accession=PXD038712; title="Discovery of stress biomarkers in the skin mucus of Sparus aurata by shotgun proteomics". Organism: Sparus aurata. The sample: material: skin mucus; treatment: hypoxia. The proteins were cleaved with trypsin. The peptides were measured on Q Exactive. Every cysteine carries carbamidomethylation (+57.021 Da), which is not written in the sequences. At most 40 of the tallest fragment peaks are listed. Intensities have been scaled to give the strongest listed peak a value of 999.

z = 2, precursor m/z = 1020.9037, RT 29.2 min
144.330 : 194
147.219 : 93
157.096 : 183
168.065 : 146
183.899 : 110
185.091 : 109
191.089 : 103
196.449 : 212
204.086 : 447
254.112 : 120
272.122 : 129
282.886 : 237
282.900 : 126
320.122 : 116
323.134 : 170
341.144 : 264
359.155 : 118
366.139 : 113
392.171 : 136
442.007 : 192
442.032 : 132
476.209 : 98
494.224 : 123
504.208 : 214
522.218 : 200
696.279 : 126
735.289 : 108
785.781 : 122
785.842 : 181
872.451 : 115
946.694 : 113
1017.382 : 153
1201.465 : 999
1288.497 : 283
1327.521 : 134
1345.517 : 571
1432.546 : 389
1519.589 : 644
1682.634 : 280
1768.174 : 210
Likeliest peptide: SPSSYSSGSPSSNCTYCGR [0.99]
Chemical formula: C80H121N25O34S2
Calculated monoisotopic mass: 2039.7949 Da
Matched intensity: 60%
Bonds covered: 10 of 18
Source protein: Zinc finger protein 185 with LIM domain (znf185, A0A671VRK1)
Position in protein: 1065-1083
Observed mass: 2039.793 Da
Cleavage: one end was not made by the enzyme
Stretches of unproven order: S1-P2, P10-S11, S12-Y16, C17-R19
Fragment ions: 157.10 [a2+] | 185.09 [b2+] | 254.11 [b3-H2O+] | 272.12 [b3+] | 341.14 [b4-H2O+] | 359.16 [b4+] | 392.17 [y3+] | 494.22 [a5+] | 504.21 [b5-H2O+] | 522.22 [b5+] | 696.28 [b7+] | 735.29 [b8-H2O+] | 1017.38 [y8+] | 1201.47 [y10+] | 1288.50 [y11+] | 1345.52 [y12+] | 1432.55 [y13+] | 1519.59 [y14+] | 1682.63 [y15+]